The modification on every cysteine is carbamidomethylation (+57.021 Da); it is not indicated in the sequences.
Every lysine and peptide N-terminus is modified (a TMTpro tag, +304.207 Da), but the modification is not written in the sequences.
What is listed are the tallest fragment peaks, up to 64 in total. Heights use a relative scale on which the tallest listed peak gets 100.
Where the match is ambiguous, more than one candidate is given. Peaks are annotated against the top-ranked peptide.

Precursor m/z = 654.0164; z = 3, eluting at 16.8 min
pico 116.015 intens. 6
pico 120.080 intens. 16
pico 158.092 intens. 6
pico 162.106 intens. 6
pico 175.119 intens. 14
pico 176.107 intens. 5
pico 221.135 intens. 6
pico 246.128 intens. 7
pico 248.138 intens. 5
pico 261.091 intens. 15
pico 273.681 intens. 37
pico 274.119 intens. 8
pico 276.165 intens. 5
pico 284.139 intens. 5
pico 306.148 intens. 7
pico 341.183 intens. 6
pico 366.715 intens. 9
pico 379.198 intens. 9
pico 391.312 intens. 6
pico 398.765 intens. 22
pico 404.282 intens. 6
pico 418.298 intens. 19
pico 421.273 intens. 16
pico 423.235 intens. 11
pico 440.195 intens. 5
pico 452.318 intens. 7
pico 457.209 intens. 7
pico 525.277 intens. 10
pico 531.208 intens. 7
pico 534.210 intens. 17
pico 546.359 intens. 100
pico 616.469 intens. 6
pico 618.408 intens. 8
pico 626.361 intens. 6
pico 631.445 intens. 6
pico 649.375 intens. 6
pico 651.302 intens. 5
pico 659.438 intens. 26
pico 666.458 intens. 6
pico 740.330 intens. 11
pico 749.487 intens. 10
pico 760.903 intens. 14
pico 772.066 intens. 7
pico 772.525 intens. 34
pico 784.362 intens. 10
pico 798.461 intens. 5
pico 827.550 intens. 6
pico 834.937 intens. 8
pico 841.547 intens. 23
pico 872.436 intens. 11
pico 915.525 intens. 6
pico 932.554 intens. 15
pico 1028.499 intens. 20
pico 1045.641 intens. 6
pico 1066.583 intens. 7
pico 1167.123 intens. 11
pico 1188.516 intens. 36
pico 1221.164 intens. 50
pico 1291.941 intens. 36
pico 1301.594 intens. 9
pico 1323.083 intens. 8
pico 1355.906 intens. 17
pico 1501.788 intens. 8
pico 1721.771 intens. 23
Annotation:
m/z 175.119: y1
m/z 276.165: y2
m/z 423.235: y3
m/z 784.362: y6
m/z 1028.499: y8
m/z 1188.516: y9
m/z 1301.594: y10
m/z 651.302: y10^2+
m/z 418.298: b1
m/z 546.359: b2
m/z 659.438: b3
m/z 772.525: b4
m/z 932.554: b5
m/z 1045.641: b6
m/z 158.092: y1-17
m/z 915.525: b5-17
m/z 631.445: a3
m/z 120.080: F immonium
Best candidate: IQLLCLMEMTFTR
Est. probability: 0.99
Modified residues: only the fixed ones; Elemental formula: C80[13C]7H147N19[15N]2O23S3; Theoretical neutral mass: 1959.0316 Da; Error: -2.2 ppm; Intensity explained: 40%; Neutral mass: 1959.027 Da; Stretches of unproven order: E8-T10

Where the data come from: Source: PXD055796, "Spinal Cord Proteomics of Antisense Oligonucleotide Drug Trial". Sample source (organism): Homo sapiens. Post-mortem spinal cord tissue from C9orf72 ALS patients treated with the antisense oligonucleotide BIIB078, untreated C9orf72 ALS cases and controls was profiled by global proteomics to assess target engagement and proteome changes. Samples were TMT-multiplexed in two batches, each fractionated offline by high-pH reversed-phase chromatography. The protease used was trypsin. For these measurements the instrument was Orbitrap Astral and fragmentation was done by HCD.